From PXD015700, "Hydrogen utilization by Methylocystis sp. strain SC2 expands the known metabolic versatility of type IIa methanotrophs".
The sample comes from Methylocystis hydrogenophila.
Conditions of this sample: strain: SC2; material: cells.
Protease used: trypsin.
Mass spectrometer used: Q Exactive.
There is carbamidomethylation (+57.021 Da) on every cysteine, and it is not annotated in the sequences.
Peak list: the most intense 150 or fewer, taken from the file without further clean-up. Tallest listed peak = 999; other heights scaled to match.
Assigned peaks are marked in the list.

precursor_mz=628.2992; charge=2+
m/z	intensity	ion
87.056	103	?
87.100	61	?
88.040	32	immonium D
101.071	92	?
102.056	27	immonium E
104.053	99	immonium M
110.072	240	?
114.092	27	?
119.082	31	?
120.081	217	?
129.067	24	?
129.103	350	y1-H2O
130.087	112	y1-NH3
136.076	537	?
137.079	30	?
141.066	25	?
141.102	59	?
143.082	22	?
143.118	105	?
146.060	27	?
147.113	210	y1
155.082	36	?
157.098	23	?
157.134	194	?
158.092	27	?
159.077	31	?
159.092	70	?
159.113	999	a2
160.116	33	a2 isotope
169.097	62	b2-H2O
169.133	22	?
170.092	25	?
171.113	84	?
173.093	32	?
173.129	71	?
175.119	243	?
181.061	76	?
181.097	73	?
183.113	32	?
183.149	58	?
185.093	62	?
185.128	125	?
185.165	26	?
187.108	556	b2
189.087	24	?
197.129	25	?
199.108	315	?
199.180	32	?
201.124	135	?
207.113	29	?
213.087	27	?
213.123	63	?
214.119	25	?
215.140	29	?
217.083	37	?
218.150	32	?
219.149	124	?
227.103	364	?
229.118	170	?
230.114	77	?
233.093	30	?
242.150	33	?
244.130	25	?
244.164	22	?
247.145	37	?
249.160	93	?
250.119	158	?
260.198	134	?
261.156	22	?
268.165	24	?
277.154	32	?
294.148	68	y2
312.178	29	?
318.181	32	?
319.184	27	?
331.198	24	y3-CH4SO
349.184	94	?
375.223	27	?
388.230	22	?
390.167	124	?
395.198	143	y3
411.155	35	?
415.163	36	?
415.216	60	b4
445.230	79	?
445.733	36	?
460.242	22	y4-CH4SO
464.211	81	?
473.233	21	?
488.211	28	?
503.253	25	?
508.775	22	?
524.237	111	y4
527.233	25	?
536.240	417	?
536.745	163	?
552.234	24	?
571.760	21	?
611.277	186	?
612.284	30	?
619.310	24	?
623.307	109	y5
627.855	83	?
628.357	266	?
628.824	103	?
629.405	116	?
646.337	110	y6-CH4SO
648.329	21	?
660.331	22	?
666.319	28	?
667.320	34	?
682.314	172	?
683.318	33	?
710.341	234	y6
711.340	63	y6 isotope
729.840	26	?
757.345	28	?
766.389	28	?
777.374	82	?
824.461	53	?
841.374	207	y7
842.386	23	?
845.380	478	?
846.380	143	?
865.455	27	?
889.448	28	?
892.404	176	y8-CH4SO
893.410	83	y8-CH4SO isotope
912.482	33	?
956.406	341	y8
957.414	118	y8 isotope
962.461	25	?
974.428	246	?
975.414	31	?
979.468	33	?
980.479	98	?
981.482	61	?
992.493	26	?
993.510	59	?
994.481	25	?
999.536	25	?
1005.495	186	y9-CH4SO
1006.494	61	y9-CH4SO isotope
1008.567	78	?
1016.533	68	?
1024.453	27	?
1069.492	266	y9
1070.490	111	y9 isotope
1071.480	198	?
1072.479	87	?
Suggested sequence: SVIDMSVETM(ox)K (prob. 0.99)
Formula: C51H90N12O20S2
Mass error: +0.2 ppm
Bond coverage: 9 of 10
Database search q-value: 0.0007
Observed mass: 1254.584 Da
Order not shown by the fragments: S1-V2
Probably co-isolated: IAPEYAFDSSR (2+, m/z 628.30): 175.12: y1, 185.13: b2, 349.18: y3, 464.21: y4, 611.28: y5, 682.31: y6, 845.38: y7, 974.43: y8, 1071.48: y9